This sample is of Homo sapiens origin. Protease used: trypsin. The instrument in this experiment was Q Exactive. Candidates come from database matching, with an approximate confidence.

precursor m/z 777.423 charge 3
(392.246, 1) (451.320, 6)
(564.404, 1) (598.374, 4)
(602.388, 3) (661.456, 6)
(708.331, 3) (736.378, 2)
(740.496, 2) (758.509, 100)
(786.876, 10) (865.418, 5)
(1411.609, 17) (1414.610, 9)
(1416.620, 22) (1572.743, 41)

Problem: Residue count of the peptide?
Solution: 15 residues.

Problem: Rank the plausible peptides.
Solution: [TMTpro]-SSQEEVRSYSDPPLK[TMTpro] - confident, 99%

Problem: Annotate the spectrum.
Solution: 451.320 y1; 564.404 y2; 661.456 y3; 758.509 y4; 392.246 b1; 736.378 b4; 865.418 b5; 1572.743 b11; 786.876 b11²⁺; 740.496 y4-H2O

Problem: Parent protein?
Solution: Heterogeneous nuclear ribonucleoprotein F (HNRNPF, P52597), residues 186 to 200.

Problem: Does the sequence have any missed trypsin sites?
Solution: The enzyme failed to cut after R7, giving a count of 1.

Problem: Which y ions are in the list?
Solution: y1, y2, y3 and y4.

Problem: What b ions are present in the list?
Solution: b1, b4, b5 and b11.